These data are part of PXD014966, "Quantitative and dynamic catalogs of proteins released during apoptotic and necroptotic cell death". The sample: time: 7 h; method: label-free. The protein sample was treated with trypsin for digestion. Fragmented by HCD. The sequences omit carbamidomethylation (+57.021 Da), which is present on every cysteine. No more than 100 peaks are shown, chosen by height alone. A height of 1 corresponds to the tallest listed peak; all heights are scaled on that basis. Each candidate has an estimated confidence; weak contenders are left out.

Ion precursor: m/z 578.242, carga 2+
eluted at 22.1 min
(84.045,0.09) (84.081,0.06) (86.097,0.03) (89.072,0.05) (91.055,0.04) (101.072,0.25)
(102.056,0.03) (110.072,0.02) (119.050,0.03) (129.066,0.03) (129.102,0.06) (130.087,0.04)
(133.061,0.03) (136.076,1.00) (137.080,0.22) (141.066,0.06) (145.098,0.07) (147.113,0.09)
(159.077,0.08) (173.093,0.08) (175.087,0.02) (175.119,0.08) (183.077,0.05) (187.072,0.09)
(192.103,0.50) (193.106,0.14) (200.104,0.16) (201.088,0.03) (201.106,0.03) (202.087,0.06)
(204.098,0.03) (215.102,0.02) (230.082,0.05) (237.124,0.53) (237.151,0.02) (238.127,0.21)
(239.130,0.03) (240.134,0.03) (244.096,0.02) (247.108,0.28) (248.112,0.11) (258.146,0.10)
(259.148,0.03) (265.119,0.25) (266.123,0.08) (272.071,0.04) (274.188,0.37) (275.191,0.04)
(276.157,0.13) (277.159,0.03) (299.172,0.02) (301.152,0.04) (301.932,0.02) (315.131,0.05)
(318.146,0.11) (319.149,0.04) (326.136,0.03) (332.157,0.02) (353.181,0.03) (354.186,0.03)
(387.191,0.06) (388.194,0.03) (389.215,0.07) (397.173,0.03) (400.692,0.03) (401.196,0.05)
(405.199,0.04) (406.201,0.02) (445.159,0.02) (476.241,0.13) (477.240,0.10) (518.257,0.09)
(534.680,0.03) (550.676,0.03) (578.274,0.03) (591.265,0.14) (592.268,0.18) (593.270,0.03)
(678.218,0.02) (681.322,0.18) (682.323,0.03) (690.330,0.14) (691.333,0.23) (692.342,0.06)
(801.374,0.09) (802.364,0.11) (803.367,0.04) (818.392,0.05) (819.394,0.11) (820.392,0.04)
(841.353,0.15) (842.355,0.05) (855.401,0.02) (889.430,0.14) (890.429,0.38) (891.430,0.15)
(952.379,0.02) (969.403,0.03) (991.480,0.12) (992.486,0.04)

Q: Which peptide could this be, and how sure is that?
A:
* ADQCYEDVR (99%)

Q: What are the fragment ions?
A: 136.076 -> imm(Y) | 274.188 -> y2 | 101.072 -> imm(Q) | 137.080 -> imm(Y) isotope | 681.322 -> y5 | 841.353 -> y6 | 518.257 -> y4 | 187.072 -> b2 | 84.045 -> imm(E-H2O) | 159.077 -> a2 | 175.119 -> y1 | 389.215 -> y3 | 315.131 -> b3 | 842.355 -> y6 isotope | 275.191 -> y2 isotope | 682.323 -> y5 isotope | 969.403 -> y7 | 102.056 -> imm(E) | 952.379 -> y7-NH3 | 332.157 -> y5-H2O++
Probably mixed in: YTAQVDAEEK (2+, m/z 577.27): 147.113 -> y1 | 265.119 -> b2 | 276.157 -> y2 | 405.199 -> y3 | 591.265 -> y5 | 690.330 -> y6 | 818.392 -> y7 | 889.430 -> y8